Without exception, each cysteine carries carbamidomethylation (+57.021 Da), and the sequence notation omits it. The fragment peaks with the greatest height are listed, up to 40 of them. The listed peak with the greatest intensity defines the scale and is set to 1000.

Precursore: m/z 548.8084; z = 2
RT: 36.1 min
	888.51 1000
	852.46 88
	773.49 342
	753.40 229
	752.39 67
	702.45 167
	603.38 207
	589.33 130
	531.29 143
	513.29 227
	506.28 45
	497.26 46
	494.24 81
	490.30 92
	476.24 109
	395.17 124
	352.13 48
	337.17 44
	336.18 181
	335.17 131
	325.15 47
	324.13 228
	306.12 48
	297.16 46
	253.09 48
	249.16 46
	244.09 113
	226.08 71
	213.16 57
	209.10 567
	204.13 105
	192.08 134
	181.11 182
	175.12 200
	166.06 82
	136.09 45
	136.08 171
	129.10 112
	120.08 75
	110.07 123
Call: AHDAVLTLTR
Confidence: 99%
Alternative assignments: none found
Modified residues: none; Precursor error: -1.3 ppm; Share of listed intensity explained: 62%; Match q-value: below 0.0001; Source protein: Retinal guanylyl cyclase 1 (GUCY2D, Q02846); Position in protein: 304-313; Protein's organism: Homo sapiens
Annotation:
  110.07 Imm-H
  175.12 y1+
  181.11 a2+
  209.10 b2+
  213.16 internal VL
  253.09 internal HD
  306.12 b3-H2O+
  324.13 b3+
  395.17 b4+
  490.30 y4+
  494.24 b5+
  513.29 y9++
  603.38 y5+
  702.45 y6+
  773.49 y7+
  888.51 y8+

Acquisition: The sample is from Homo sapiens. The sample: material: retinal pigment epithelium, organelle-enriched fraction; clinical group: no AMD (Minnesota Grading System stage 1). Digestion protease: trypsin. The experiment used Orbitrap Fusion Lumos as its mass spectrometer.